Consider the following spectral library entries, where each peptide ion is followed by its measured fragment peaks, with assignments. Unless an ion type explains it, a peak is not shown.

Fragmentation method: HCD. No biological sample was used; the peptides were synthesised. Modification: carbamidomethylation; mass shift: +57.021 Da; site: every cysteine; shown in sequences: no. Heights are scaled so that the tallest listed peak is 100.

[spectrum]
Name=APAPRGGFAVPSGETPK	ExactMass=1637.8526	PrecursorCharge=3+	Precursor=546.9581
120.081,3 "immonium F"
129.102,8 "y(1)-H2O"
141.102,8 "a(2)"
147.113,6 "y(1)"
157.097,5 "int(PS-CO)"
169.097,8 "b(2)"
185.092,5 "int(PS)"
197.129,2 "int(VP)"
226.155,6 "y(2)-H2O"
240.134,2 "b(3)"
242.113,2 "int(PSG)"
244.165,25 "y(2)"
288.119,2 "int(GET)"
328.188,3 "y(3)-NH3"
345.213,10 "y(3)"
349.179,3 "y(7)-H2O++"
358.185,63 "y(7)++"
371.156,7 "int(PSGE)"
375.151,2 "int(SGET)"
377.703,16 "b(8)++"
413.222,12 "b(9)++"
472.204,14 "int(PSGET)"
531.277,13 "y(5)"
586.310,6 "int(PRGGFA)"
600.298,4 "y(6)-H2O"
618.309,33 "y(6)"
697.352,10 "y(7)-H2O"
700.372,7 "y(14)++"
715.362,100 "y(7)"
726.406,5 "a(8)"
735.889,9 "y(15)++"
754.400,29 "b(8)"
784.416,5 "y(16)++"
797.442,25 "a(9)"
814.427,3 "y(8)"
825.438,78 "b(9)"
896.510,30 "a(10)"
924.505,24 "b(10)"
Match confidence: 99%

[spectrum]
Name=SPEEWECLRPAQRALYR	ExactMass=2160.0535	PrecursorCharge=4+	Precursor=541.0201
133.043,4 "immonium C(cam)"
136.076,4 "immonium Y"
157.097,20 "a(2)"
157.133,9 "int(AL-CO)"
159.091,6 "immonium W"
175.119,7 "y(1)"
185.092,12 "b(2)"
185.128,3 "int(AL)"
199.108,11 "int(PE-CO)"
227.103,8 "int(PE)"
296.125,3 "b(3)-H2O"
314.135,4 "b(3)"
356.144,3 "int(PEE)"
468.595,9 "y(11)+++"
487.781,8 "y(8)++"
511.608,12 "y(12)+++"
519.263,39 "y(16)++++"
519.513,44 "y(16)++++ M+1"
536.769,3 "precursor-NH3++++"
557.317,5 "y(9)-NH3++"
573.635,44 "y(13)+++"
613.861,5 "y(10)-NH3++"
616.650,59 "y(14)+++"
659.663,100 "y(15)+++"
692.014,12 "y(16)+++"
693.874,8 "y(11)-NH3++"
758.395,7 "y(12)-NH3++"
851.431,3 "y(13)-NH3++"
851.934,4 "y(13)-NH3++ M+1"
Match confidence: 99%